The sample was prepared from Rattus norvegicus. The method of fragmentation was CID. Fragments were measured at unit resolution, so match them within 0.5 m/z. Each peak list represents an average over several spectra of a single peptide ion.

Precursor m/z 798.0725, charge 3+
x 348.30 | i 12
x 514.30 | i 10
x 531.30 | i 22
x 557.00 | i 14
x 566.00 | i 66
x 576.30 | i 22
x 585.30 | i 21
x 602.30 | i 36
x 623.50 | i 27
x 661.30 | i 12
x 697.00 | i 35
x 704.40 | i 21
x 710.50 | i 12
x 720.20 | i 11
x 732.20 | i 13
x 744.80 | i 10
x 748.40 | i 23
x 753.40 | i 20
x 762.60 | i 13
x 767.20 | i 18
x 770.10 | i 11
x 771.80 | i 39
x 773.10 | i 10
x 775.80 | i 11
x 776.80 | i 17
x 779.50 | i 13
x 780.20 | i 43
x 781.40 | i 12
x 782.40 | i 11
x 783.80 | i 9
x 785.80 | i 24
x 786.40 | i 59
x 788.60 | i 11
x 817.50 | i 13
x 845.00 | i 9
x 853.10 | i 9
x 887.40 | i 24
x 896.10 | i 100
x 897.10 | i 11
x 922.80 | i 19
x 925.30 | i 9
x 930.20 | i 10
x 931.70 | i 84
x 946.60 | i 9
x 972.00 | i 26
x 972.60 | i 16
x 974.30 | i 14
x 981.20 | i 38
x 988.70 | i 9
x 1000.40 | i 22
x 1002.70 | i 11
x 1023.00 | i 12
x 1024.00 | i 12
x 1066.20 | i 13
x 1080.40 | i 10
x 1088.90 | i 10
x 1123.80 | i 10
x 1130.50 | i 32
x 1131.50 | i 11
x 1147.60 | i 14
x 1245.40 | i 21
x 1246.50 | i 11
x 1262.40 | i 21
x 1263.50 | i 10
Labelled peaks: y5 at 576.30 | y6 +Q at 704.40 | y7 +L at 817.50 | y10 +PSE at 1130.50 | y11(2+) +D at 623.50 | y12(2+) +F at 697.00 | y13(2+) +I at 753.40 | y16(2+) +PST at 896.10 | y17(2+) +A at 931.70 | y18(2+) +V at 981.20 | y20(2+) +GI at 1066.20 | b5 at 531.30 | b6 +A at 602.30 | b8 +PS at 786.40 | b9 +T at 887.40 | b11 +IF at 1147.60 | b15(2+) at 788.60 | b16(2+) +L at 845.00 | b19(2+) +QDL at 1023.00 | b21(2+) +NS at 1123.80 | b6-NH3 at 585.30 | b15-H2O(2+) at 779.50 | y10 isotope at 1131.50
Candidate: FNGIVAPSTIFDPSELQDLNSK, 99%
Modified residues: none
Bonds covered: 14 of 21
Organism: Rattus norvegicus
Order not fixed by the main ion series: F1-N2, G3-I4, P7-S8, P13-E15, D18-L19, N20-S21